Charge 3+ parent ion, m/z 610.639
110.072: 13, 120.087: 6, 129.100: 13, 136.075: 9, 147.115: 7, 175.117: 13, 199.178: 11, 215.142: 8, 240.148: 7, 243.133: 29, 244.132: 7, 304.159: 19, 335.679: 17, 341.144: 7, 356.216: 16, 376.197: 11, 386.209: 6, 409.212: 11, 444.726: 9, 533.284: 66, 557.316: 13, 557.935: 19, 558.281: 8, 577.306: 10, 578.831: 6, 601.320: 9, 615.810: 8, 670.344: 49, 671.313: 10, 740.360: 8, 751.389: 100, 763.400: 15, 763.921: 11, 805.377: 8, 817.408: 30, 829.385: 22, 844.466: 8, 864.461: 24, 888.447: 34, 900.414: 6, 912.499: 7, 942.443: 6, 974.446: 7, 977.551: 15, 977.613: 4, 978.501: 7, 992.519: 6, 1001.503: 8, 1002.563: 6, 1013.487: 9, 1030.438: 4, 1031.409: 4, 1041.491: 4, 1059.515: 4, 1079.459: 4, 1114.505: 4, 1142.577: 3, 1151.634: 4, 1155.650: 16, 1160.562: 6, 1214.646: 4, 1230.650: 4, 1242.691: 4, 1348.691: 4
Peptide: TGPTDKNDIAFHFNPR
Probability: 99%
Not ruled out: none in contention
Elemental formula: C81H120N24O25 | Theoretical neutral mass: 1828.8856 Da | Explained intensity: 36% | Bond coverage: 8 of 15 | Observed mass: 1828.895 Da
Fragment matches: 175.12 [y1], 386.21 [y3], 533.28 [y4], 670.34 [y5], 335.68 [y5^2], 817.41 [y6], 409.21 [y6^2], 888.45 [y7], 444.73 [y7^2], 615.81 [y10^2], 829.39 [b8], 942.44 [b9], 1013.49 [b10], 1160.56 [b11], 110.07 [imm. H]

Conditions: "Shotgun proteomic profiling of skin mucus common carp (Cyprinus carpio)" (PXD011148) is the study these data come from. The sample under study is from Cyprinus carpio. Conditions of this sample: material: skin mucus; treatment: Ichthyophthirius multifiliis exposure by cohabitation; time: 9 days post-exposure; group: exposed 9 days. Proteins were digested with trypsin. The spectra were recorded on TripleTOF 5600.